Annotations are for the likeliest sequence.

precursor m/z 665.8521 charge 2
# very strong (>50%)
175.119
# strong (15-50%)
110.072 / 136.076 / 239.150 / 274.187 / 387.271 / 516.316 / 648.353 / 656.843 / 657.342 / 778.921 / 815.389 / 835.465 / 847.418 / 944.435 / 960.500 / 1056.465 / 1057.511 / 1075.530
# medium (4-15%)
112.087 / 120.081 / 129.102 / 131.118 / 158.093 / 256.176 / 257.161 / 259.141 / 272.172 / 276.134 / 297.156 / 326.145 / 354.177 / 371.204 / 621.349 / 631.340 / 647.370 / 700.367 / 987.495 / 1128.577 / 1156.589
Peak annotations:
175.119 → y1
274.187 → y2
387.271 → y3
516.316 → y4
631.340 → y5
847.418 → y7
960.500 → y8
1075.530 → y9
256.176 → b2
371.204 → b3
700.367 → b6
815.389 → b7
944.435 → b8
1057.511 → b9
1156.589 → b10
158.093 → y1-NH3
257.161 → y2-NH3
239.150 → b2-NH3
354.177 → b3-NH3
656.843 → p-H2O 2+
657.342 → p-NH3 2+
112.087 → imm(R-NH3)
First choice: VRDLSEDEIVR (high)
Precursor mass error: +0.6 ppm
Explained intensity: 66%
Backbone bonds with an ion: 8 of 10
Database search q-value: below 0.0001
Order taken from the database: V1-R2, S5-E6

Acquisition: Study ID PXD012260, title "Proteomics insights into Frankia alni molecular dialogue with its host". Biological source: Frankia alni ACN14a. Recorded for this sample: strain: ACN14a. Protease used: trypsin. The instrument was Q Exactive.